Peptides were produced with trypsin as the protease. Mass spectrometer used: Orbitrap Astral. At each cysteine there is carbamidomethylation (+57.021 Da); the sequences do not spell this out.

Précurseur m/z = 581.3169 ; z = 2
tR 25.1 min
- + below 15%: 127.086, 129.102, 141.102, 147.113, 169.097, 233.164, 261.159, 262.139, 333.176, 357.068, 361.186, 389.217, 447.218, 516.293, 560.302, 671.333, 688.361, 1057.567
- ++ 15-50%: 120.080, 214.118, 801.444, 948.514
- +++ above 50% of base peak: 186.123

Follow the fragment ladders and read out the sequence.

With m/z 581.3169 and charge 2+, the precursor has a neutral mass of 1160.619 Da.

y-ion series, C-terminus onward, starting at 19.018 (water plus a proton):
y1 147.113: +128.095 = K
y2 262.139: +115.026 = D
y3 333.176: +71.037 = A
y4 447.218: +114.042 = N
y5 560.302: +113.084 = L/I
y6 688.361: +128.059 = Q
y7 801.444: +113.083 = L/I
y8 948.514: +147.070 = F
Going from the last y ion to the whole peptide (MH+): 213.11 = a gap that may be G + R, or N + V (this step gives no order)

From the N-terminus, the b series, with one proton (1.007) as its origin:
b2 214.118: +213.111 = a gap that may be G + R, or N + V (this step gives no order)
b3 361.186: +147.068 = F

That gives [gap 213.111]FLQLNADK; these steps do not settle the rest. L is written for L/I.

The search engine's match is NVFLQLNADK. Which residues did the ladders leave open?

213.111 = NV (calculated 213.111)
The peptide's calculated mass is 1160.619 Da.

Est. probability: 99%
Explained peaks:
- a2, 186.123
- y8, 948.514
- b2, 214.118
- y7, 801.444
- immonium F, 120.080
- b3, 361.186
- y6, 688.361
- y5, 560.302
- y4, 447.218
- internal-FLQ, 389.217
- internal-FL-28, 233.164
- y6-17, 671.333
- y1, 147.113
- internal-FL, 261.159
- y3, 333.176
- y1-18, 129.102
- y2, 262.139